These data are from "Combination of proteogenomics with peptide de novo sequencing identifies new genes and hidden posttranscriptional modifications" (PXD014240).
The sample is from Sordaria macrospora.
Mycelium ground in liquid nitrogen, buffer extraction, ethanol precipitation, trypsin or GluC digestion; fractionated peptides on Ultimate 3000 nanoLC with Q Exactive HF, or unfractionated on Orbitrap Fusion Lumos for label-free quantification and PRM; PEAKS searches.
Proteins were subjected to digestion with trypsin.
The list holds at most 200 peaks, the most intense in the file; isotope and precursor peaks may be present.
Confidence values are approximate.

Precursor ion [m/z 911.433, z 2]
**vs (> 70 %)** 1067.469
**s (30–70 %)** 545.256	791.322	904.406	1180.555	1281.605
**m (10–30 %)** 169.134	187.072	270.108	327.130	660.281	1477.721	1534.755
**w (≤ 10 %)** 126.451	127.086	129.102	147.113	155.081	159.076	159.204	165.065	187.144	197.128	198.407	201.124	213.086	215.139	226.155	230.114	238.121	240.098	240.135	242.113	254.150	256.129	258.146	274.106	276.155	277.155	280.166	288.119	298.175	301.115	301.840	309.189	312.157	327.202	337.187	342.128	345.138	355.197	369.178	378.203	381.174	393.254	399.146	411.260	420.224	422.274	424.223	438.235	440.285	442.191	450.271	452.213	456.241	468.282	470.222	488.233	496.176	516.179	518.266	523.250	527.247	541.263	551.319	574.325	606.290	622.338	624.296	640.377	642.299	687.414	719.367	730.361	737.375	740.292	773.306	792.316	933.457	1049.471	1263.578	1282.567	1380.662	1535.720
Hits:
* DATGPVTIYLMDGPDEK (very strong)
Elemental formula: C79H124N18O29S
Share of listed intensity explained: 85%
Bond coverage: 14 of 16
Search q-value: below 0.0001
Protein match: Extracellular matrix protein (SMACR_00234, A0A8S9A129)
Residues whose order the peaks leave open: D1-A2, P14-D15
Matched peaks: 1067.47 (y(9)), 1281.61 (y(11)), 545.26 (y(5)), 1180.56 (y(10)), 904.41 (y(8)), 791.32 (y(7)), 1477.72 (y(13)), 660.28 (y(6)), 169.13 (PV-CO internal), 1534.76 (y(14)), 187.07 (b(2)), 270.11 (b(3)-H2O), 327.13 (b(4)-H2O), 1380.66 (y(12)), 280.17 (PVT-H2O internal), 276.16 (y(2)), 159.08 (a(2)), 488.23 (y(4)), 155.08 (GP internal), 523.25 (b(6)-H2O), 298.18 (PVT internal), 355.20 (TGPV internal), 197.13 (PV internal), 737.38 (b(8)-H2O), 624.30 (b(7)-H2O), 254.15 (GPV internal), 127.09 (GP-CO internal), 288.12 (b(3)), 773.31 (y(7)-H2O), 256.13 (TGP internal), 147.11 (y(1)), 258.15 (y(2)-H2O), 1263.58 (y(11)-H2O), 345.14 (b(4)), 129.10 (y(1)-H2O), 574.33 (PVTIY internal), 470.22 (y(4)-H2O), 215.14 (TI internal), 541.26 (b(6)), 411.26 (PVTI internal), 378.20 (TIY internal), 527.25 (y(5)-H2O), 213.09 (PD internal), 201.12 (VT internal), 730.36 (y(13)-H2O++), 442.19 (b(5)), 230.11 (ATG internal), 187.14 (TI-CO internal), 342.13 (PDE internal), 277.16 (IY internal)